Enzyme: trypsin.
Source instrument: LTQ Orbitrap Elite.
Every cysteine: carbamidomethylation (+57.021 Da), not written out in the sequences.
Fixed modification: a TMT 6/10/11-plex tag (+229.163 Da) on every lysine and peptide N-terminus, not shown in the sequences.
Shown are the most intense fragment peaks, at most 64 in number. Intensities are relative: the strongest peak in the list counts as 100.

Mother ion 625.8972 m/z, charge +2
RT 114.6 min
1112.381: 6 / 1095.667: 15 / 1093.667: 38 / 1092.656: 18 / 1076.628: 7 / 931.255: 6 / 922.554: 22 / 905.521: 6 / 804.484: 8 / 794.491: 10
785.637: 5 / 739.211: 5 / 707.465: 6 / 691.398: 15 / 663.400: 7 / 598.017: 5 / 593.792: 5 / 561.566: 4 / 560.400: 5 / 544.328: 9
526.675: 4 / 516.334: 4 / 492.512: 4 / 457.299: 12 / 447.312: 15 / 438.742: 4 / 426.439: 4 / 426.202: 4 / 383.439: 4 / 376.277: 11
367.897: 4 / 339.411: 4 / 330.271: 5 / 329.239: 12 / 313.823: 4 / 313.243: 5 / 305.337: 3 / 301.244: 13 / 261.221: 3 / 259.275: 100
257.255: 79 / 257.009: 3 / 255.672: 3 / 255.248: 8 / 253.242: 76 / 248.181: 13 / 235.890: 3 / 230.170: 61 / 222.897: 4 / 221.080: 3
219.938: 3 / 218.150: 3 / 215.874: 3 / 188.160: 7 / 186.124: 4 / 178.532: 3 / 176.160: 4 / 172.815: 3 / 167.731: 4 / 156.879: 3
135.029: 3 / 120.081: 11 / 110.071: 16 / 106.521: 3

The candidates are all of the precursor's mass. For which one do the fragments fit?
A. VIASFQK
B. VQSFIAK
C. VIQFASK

B, which is VQSFIAK. Matched fragment ions of the b and y series: 3 for A, 11 for B and 3 for C.

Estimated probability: 99%
Labelled peaks: 230.170 = tag ion | 922.554 = y6 | 691.398 = b4 | 447.312 = y2 | 301.244 = a1 | 329.239 = b1 | 457.299 = b2 | 120.081 = immonium F | 376.277 = y1 | 794.491 = y5 | 544.328 = b3 | 804.484 = b5 | 663.400 = a4 | 905.521 = y6-NH3 | 707.465 = y4 | 560.400 = y3 | 516.334 = a3